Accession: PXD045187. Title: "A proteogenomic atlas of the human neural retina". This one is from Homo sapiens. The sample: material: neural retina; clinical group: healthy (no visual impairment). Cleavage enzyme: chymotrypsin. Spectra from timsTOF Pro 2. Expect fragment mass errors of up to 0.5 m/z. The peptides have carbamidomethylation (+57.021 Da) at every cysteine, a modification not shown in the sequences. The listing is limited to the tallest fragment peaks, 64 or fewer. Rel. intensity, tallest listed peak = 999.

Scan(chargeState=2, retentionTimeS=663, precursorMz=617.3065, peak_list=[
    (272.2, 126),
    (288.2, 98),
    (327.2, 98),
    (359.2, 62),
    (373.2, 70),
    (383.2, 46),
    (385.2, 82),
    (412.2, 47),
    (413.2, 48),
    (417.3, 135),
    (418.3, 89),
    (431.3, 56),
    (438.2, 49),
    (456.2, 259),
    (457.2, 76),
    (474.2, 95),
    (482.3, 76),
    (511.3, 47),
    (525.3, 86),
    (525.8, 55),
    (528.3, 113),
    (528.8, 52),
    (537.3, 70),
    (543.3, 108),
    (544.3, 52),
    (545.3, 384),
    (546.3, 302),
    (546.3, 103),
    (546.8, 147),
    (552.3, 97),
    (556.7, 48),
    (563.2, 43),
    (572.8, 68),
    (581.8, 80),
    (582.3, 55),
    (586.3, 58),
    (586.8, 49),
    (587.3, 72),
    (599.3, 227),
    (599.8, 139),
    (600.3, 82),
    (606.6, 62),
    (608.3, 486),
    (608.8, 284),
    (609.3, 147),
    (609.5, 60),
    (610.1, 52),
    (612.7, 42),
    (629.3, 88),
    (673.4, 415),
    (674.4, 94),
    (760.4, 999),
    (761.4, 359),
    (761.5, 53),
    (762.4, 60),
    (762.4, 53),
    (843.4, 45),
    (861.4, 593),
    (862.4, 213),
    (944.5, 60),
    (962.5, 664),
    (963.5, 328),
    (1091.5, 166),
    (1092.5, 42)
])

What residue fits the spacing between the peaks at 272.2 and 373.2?
Between the peaks lies a gap of 101.0, matching threonine (T), for which the residue mass is 101.0.

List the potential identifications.
AAETTSQQERL
Posterior probability: 99%

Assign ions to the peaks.
288.2 -> y(2); 417.3 -> y(3); 545.3 -> y(4); 673.4 -> y(5); 760.4 -> y(6); 861.4 -> y(7); 431.3 -> y(7)(2+); 962.5 -> y(8); 1091.5 -> y(9); 581.8 -> y(10)(2+); 272.2 -> b(3); 373.2 -> b(4); 474.2 -> b(5); 528.3 -> y(4)-NH3; 843.4 -> y(7)-H2O; 944.5 -> y(8)-H2O; 456.2 -> b(5)-H2O; 543.3 -> b(6)-H2O; 608.3 -> prec-H2O(2+); 457.2 -> b(5)-H2O+i; 544.3 -> b(6)-H2O+i; 674.4 -> y(5)+i; 761.4 -> y(6)+i; 862.4 -> y(7)+i; 963.5 -> y(8)+i; 1092.5 -> y(9)+i

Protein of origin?
Paralemmin-1 (PALM, O75781), residues 5 to 15.